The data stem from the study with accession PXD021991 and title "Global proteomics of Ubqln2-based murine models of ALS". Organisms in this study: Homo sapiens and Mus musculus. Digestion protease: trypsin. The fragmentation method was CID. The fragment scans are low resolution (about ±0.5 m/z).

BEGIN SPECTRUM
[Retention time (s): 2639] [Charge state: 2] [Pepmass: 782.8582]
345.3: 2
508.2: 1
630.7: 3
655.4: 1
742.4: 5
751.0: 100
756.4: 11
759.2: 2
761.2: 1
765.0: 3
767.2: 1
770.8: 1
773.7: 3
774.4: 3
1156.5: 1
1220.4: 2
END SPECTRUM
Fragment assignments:
345.3 b1 +(tmt)-D
655.4 b3 +YF
742.4 b4 +S
773.7 precursor-18(2+)
Peptide matches:
  (tmt)-DYFSLM(ox)NC(cam)NR (90%)
Mods: a TMT 6/10/11-plex tag on the N-terminus, oxidation on M6 and carbamidomethylation on C8
Theoretical neutral mass: 1563.7013 Da
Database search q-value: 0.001
From protein: Iron-sulfur cluster co-chaperone protein HscB (Hscb, Q8K3A0)
Protein's organism: Mus musculus
Residues the ladder does not order: Y2-F3, L5-R10